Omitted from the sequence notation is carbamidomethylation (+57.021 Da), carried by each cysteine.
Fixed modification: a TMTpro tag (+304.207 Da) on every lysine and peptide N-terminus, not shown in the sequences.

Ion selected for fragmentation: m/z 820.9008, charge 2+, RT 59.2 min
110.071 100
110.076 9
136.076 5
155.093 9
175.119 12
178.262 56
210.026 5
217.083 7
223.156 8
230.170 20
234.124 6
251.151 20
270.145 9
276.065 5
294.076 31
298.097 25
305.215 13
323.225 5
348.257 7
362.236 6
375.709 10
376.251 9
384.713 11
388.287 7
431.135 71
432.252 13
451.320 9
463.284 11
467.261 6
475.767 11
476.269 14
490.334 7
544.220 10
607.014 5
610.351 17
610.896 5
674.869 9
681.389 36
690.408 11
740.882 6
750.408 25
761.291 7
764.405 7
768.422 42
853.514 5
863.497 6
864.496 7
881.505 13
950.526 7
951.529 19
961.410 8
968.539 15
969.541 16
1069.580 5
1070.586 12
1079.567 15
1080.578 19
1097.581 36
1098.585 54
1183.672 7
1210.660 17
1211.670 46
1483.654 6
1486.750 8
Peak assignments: 110.07 is imm(H), 431.14 is y3, 768.42 is b5, 681.39 is b4, 1097.58 is b8, 294.08 is y2, 750.41 is b5-H2O, 298.10 is int HC, 251.15 is int LH, 1080.58 is b8-H2O M+1, 1210.66 is b9, 610.35 is b3, 969.54 is b7 M+1, 1079.57 is b8-H2O, 968.54 is b7, 305.22 is intact tag, 881.51 is b6, 463.28 is b2, 544.22 is y4, 223.16 is int LH-CO, 217.08 is int SE, 950.53 is b7-H2O, 864.50 is b6-H2O M+1, 863.50 is b6-H2O, 362.24 is b1, 853.51 is a6, 1069.58 is a8, 276.07 is y2-H2O
Ranking:
* GTFASLSELHCD (prob. 99%)
PTMs: only the fixed ones
Chemical formula: C64[13C]7H110N16[15N]2O24S
Matched intensity: 57%
Bond coverage: 10 of 11
Observed mass: 1639.787 Da
Peptide ends: one end was not made by the enzyme
Residues whose order the peaks leave open: C11-D12

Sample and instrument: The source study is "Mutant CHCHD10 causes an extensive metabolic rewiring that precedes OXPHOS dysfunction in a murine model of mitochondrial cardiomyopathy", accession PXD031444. Source organism: Mus musculus. Digestion protease: trypsin. Instrument: Orbitrap Fusion Lumos (fragmentation by HCD).